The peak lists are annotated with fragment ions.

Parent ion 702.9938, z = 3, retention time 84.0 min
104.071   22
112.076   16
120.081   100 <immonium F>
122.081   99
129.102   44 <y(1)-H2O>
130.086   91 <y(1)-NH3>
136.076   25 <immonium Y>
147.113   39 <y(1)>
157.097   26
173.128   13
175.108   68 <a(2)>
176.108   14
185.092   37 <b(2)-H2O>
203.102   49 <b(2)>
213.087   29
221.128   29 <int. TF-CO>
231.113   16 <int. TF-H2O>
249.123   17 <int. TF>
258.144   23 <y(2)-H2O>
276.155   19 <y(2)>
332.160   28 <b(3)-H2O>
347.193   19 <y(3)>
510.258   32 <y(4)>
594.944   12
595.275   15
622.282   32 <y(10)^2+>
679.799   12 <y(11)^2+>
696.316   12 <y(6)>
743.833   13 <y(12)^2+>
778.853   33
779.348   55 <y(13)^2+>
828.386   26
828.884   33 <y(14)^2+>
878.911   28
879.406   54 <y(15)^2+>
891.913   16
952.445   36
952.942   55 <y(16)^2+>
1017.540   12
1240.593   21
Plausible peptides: {"TTFTVAQN[Deamidated]ERFDADYAEK": 0.98}
Chemical formula: C92H135N23O34
Precursor mass error: +2.6 ppm
Matched intensity: 68%
Residues the ladder does not order: E9-D12, A13-D14

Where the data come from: Biological source: Homo sapiens. The sample: method: Q Exactive, LC-MS/MS. Digested with trypsin. The technique used to fragment the peptides was HCD.